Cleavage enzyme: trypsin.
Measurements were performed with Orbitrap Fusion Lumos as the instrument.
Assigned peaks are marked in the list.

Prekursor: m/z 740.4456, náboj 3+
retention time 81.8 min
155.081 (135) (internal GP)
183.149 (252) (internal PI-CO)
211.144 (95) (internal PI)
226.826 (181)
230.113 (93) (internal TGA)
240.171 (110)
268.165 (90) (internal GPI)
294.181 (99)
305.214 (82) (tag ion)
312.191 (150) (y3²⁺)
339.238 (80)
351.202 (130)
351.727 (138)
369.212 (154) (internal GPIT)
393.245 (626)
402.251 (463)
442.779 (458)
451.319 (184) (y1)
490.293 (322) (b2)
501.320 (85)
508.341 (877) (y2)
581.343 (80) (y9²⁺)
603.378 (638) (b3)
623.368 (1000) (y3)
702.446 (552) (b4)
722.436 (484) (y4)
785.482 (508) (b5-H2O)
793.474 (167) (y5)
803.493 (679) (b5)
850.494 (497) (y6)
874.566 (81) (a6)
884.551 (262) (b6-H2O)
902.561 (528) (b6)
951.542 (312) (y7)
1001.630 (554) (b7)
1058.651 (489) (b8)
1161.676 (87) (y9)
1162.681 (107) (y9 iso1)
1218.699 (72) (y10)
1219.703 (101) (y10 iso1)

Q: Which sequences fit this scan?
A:
  [TMTpro]-GQLVTVVGPITGAVDGK[TMTpro] (confidence 0.99)

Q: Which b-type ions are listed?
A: b2, b3, b4, b5, b6, b7 and b8.

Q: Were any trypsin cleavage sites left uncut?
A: No, none.

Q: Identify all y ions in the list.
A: y1, y2, y3, y4, y5, y6, y7, y9 and y10.